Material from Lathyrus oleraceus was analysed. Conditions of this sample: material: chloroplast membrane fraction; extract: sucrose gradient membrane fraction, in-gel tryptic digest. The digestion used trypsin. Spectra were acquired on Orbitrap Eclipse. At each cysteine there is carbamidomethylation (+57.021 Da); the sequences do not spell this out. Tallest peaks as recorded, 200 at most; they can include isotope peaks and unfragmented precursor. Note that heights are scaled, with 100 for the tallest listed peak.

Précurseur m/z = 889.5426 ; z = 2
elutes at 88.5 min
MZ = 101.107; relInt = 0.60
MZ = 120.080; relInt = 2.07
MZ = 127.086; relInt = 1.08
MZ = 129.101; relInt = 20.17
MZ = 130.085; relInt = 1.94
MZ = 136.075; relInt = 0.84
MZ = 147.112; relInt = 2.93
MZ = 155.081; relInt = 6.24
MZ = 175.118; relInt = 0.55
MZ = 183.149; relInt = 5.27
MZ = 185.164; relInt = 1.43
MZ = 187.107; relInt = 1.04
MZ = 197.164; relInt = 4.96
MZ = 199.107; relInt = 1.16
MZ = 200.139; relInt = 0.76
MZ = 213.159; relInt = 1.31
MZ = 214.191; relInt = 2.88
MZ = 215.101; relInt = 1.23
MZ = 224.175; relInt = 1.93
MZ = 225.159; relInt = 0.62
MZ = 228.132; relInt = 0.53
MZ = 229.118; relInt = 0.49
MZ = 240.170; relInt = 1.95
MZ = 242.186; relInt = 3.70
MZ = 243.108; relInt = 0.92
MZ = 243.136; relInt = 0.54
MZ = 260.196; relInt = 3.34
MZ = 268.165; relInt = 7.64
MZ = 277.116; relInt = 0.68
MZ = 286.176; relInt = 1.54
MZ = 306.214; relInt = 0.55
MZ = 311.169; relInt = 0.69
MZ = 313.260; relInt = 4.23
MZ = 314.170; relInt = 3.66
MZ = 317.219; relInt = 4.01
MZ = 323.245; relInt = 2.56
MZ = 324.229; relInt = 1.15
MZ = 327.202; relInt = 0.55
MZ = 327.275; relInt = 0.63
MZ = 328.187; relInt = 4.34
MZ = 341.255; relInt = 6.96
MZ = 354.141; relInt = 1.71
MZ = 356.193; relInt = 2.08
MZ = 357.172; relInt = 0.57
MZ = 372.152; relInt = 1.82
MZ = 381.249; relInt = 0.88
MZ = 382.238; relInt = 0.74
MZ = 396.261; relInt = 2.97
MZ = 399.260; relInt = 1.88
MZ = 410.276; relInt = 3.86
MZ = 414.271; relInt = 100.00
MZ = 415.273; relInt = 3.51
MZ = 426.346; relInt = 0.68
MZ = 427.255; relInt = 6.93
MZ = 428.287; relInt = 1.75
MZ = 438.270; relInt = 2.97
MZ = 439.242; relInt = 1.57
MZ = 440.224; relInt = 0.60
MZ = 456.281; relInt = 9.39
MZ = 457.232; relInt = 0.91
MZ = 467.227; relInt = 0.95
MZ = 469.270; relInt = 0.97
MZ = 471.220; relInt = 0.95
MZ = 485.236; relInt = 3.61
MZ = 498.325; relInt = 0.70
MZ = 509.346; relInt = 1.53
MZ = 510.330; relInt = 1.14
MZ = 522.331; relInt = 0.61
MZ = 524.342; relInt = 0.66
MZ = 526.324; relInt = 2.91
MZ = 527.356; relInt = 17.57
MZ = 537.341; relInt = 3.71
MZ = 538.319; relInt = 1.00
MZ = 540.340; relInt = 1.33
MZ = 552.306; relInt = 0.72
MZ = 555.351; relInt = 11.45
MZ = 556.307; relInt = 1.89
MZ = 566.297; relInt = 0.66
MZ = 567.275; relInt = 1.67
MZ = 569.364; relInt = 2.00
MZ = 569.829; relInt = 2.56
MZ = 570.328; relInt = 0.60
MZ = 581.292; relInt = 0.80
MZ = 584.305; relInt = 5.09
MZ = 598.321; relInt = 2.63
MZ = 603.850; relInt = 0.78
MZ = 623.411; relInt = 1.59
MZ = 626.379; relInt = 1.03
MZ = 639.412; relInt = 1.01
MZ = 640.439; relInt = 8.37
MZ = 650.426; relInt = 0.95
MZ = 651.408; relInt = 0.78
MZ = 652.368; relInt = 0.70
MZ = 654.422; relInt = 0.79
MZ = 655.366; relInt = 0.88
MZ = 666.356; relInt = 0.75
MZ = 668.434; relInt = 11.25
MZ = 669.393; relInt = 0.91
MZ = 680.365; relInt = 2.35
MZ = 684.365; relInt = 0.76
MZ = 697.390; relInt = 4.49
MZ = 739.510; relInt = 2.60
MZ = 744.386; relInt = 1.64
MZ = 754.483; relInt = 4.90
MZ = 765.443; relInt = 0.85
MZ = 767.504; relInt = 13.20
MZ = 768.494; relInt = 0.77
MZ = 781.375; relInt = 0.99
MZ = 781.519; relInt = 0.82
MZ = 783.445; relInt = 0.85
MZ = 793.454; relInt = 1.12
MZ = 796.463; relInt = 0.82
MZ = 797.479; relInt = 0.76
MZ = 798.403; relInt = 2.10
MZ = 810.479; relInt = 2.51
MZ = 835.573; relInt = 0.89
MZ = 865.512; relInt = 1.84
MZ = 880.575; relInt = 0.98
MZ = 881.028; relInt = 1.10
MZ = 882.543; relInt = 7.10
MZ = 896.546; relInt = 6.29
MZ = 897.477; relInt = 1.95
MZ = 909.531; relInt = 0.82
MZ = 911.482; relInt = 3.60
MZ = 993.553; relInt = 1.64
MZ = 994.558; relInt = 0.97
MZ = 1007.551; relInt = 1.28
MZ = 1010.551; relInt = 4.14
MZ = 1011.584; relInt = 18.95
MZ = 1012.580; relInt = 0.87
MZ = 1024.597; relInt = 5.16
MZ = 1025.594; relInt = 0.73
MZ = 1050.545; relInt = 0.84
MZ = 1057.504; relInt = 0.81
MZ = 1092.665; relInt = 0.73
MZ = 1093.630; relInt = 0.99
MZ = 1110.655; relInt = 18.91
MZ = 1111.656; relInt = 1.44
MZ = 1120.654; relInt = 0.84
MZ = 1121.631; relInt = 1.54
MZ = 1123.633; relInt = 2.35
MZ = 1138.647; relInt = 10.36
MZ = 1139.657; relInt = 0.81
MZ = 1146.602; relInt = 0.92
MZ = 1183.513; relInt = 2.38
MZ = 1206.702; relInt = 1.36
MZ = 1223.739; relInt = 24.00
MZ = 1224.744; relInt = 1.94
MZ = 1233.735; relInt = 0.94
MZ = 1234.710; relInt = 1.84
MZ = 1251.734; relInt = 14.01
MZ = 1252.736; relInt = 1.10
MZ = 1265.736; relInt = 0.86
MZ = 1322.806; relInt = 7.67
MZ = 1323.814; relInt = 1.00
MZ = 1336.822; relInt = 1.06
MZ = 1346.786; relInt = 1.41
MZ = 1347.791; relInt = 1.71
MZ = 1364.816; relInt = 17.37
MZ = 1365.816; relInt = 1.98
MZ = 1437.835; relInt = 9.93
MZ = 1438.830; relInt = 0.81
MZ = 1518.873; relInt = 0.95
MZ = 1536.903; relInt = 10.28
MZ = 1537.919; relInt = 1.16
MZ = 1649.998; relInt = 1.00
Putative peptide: KIVDVLVEQNIIPGIK
Match probability: 99%
Alternatives: none
Modifications: none; Chemical formula: C82H144N20O23; Theoretical neutral mass: 1777.0713 Da; Precursor error: -0.4 ppm; Share of listed intensity explained: 81%; Observed mass: 1777.071 Da
Labelled peaks: 147.112 y1 | 260.196 y2 | 317.219 y3 | 414.271 y4 | 527.356 y5 | 640.439 y6 | 754.483 y7 | 882.543 y8 | 1011.584 y9 | 1110.655 y10 | 1223.739 y11 | 1322.806 y12 | 1437.835 y13 | 1536.903 y14 | 1649.998 y15 | 242.186 b2 | 341.255 b3 | 456.281 b4 | 555.351 b5 | 668.434 b6 | 767.504 b7 | 896.546 b8 | 1024.597 b9 | 1138.647 b10 | 569.829 b10++ | 1251.734 b11 | 1364.816 b12 | 129.101 y1-H2O | 130.085 y1-NH3 | 396.261 y4-H2O | 510.330 y5-NH3 | 623.411 y6-NH3 | 865.512 y8-NH3 | 1093.630 y10-NH3 | 1206.702 y11-NH3 | 224.175 b2-H2O | 225.159 b2-NH3 | 323.245 b3-H2O | 324.229 b3-NH3 | 438.270 b4-H2O | 537.341 b5-H2O | 538.319 b5-NH3 | 650.426 b6-H2O | 651.408 b6-NH3 | 1121.631 b10-NH3 | 1234.710 b11-NH3 | 1347.791 b12-NH3 | 101.107 a1 | 214.191 a2 | 313.260 a3 | 428.287 a4 | 739.510 a7 | 1336.822 a12 | 881.028 parent-NH3++ | 127.086 internal-PG-CO | 155.081 internal-PG | 185.164 internal-IV-CO | 187.107 internal-VD-CO | 213.159 internal-IV | 215.101 internal-VD | 229.118 internal-VE | 243.108 internal-QN | 268.165 internal-IPG | 314.170 internal-VDV | 328.187 internal-IVD | 354.141 internal-EQN-H2O | 356.193 internal-QNI | 372.152 internal-EQN | 381.249 internal-IIPG | 427.255 internal-IVDV | 471.220 internal-VEQN | 485.236 internal-EQNI | 415.273 y4 M+1 | 570.328 b10++ M+1 | 1012.580 y9 M+1 | 1025.594 b9 M+1 | 1111.656 y10 M+1 | 1139.657 b10 M+1 | 1224.744 y11 M+1 | 1252.736 b11 M+1 | 1323.814 y12 M+1 | 1365.816 b12 M+1 | 1438.830 y13 M+1 | 1537.919 y14 M+1